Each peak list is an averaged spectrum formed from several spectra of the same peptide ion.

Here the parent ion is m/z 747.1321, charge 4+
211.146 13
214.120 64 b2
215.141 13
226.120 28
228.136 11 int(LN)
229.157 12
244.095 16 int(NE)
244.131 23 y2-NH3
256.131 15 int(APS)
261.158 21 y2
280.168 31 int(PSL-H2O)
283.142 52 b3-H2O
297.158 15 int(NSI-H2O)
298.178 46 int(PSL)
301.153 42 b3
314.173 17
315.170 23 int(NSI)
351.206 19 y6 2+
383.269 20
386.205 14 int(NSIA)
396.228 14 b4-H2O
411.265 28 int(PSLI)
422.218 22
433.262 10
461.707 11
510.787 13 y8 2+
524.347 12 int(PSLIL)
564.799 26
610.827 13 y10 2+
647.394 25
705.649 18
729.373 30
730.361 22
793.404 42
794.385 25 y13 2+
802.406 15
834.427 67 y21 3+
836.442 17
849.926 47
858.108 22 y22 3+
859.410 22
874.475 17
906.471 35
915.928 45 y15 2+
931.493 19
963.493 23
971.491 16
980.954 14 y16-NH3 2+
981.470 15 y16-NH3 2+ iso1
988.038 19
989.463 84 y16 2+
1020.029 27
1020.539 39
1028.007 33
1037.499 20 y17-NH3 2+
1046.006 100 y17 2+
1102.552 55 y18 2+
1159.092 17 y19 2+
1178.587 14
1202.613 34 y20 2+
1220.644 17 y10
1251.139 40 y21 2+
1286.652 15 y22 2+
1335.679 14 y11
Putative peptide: VNSIAPSLILFNEHDDAEYRQQALNK (prob. 99%)
Chemical formula: C131H205N37O43; Calculated mass: 2984.4992 Da; Share of listed intensity explained: 62%; Protein match: Dihydromonapterin reductase (folM, P0AFS3); Location: 176-201; Protein's organism: Escherichia coli

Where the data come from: Sample from Escherichia coli. The spectra were recorded with HCD fragmentation.